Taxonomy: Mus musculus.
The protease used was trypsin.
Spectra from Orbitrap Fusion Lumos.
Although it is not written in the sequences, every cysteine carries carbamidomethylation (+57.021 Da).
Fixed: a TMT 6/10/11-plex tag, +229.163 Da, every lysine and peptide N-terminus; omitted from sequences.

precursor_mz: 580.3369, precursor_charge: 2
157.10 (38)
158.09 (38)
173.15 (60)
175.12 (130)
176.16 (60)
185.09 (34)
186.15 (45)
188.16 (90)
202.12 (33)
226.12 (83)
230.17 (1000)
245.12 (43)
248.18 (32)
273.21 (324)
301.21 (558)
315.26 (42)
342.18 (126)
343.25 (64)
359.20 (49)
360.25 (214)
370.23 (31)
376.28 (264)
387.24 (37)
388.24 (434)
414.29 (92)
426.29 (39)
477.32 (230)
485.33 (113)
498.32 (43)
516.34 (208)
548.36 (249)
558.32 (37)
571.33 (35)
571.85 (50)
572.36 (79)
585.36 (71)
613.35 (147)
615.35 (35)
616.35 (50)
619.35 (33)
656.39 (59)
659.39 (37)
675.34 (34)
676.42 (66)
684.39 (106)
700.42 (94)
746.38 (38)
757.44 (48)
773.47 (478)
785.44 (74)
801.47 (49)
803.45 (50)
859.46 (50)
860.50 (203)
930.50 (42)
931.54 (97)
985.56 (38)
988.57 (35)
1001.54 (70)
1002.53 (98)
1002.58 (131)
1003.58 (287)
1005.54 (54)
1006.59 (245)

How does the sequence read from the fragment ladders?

Precursor record: m/z 580.3369 | charge 2+ | neutral mass 1158.659 Da.

y ladder (C-terminus first), start = water + proton (19.018):
y1 175.12: +156.10 = R
y3 359.20: +184.08 = maybe P + S; order not shown
y 675.34: +316.14 = maybe C(+57.02) + R; order not shown
y 746.38: +71.04 = A
y 859.46: +113.08 = L/I
Between the last y ion and the whole peptide (MH+): 300.21 = A with the terminal +229.16

b ladder from the N-terminus, baseline proton = 1.007:
b1 301.21: +300.20 = A with the terminal +229.16
b2 414.29: +113.08 = L/I
b3 485.33: +71.04 = A
b4 572.36: +87.03 = S
b5 700.42: +128.06 = Q
b6 801.47: +101.05 = T
Final b -> MH+ less water: 340.19 = an unread stretch

So far the sequence reads ALASQT{184.08}R, with masses in place of the unread parts. Leu and Ile weigh the same, so both are written L.

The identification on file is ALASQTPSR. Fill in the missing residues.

Gap 184.08 -> PS (184.085)
The whole peptide comes to 1158.656 Da, against 1158.659 measured.

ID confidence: near certain, 99%
What each peak is: 175.12 [y1]; 359.20 [y3]; 675.34 [y6]; 746.38 [y7]; 859.46 [y8]; 301.21 [b1]; 414.29 [b2]; 485.33 [b3]; 572.36 [b4]; 700.42 [b5]; 801.47 [b6]; 158.09 [y1-NH3]; 245.12 [y2-NH3]; 342.18 [y3-NH3]; 273.21 [a1]; 571.33 [parent-H2O++]; 230.17 [whole tag]
Likely co-fragmented peptide: ASPQATK, charge 2, m/z 580.86; its peaks: 376.28 [y1]; 388.24 [b2]; 477.32 [y2]; 548.36 [y3]; 613.35 [b4]; 676.42 [y4]; 684.39 [b5]; 773.47 [y5]; 785.44 [b6]; 860.50 [y6]